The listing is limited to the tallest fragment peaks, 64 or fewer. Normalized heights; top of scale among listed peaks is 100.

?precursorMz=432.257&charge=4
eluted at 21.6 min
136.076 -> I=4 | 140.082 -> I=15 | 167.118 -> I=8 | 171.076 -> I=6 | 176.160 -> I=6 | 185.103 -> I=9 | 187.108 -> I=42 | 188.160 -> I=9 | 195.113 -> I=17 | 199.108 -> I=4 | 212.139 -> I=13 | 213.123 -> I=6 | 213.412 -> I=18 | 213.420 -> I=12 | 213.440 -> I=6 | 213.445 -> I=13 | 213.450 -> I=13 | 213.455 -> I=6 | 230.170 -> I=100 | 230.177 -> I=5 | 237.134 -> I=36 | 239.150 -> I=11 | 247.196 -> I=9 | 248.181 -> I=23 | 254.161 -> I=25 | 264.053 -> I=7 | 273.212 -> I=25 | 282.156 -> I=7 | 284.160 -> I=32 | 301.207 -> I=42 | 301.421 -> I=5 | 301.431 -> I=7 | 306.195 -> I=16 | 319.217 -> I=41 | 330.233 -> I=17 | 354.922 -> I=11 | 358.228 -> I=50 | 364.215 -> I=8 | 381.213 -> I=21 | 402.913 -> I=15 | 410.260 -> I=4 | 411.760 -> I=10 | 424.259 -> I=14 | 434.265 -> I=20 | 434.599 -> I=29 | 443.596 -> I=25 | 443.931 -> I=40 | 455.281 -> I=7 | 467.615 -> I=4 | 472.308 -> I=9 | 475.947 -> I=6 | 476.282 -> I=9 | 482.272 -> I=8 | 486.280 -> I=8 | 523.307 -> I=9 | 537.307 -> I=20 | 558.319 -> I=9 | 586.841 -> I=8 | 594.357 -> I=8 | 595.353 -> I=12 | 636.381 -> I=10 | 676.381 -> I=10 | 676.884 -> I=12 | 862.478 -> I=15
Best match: [+229.1629]-QPRPRPEVRPPPA
Conf.: 99%
Monoisotopic mass: 1725.0001 Da
Bond coverage: 9 of 12
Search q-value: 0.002
Organism: Mus musculus
Neutral mass: 1724.999 Da
Specificity: one end was not made by the enzyme
Residues the ladder does not order: P4-R5, P6-E7, P12-A13
Peaks accounted for:
m/z 187.108: y2 +PA
m/z 284.160: y3 +P
m/z 381.213: y4 +P
m/z 636.381: y6 +VR
m/z 862.478: y8 +PE
m/z 558.319: y10^2+ +PR
m/z 358.228: b1 +[+229.1629]-Q
m/z 455.281: b2 +P
m/z 306.195: b3^2+ +R
m/z 364.215: b7^3+
m/z 595.353: b8^2+ +V
m/z 676.381: y12-17^2+
m/z 594.357: b3-17
m/z 424.259: b5-17^2+
m/z 586.841: b8-17^2+
m/z 330.233: a1
m/z 410.260: internal-RPR
m/z 482.272: internal-RPEV
m/z 230.170: cleaved tag
m/z 676.884: y12-17^2+ isotope

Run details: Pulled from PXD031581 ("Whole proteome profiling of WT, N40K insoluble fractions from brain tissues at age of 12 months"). The sample is from Mus musculus. Sample conditions: run type: fraction series; material: hippocampus; time: 12 months of age; extract: RIPA-insoluble fraction (8 M urea, 2% SDS); tmt mix: wild type and N40K transgenic; fraction: 29. Proteolytic enzyme: trypsin. How were the spectra acquired? On Q Exactive HF, using HCD.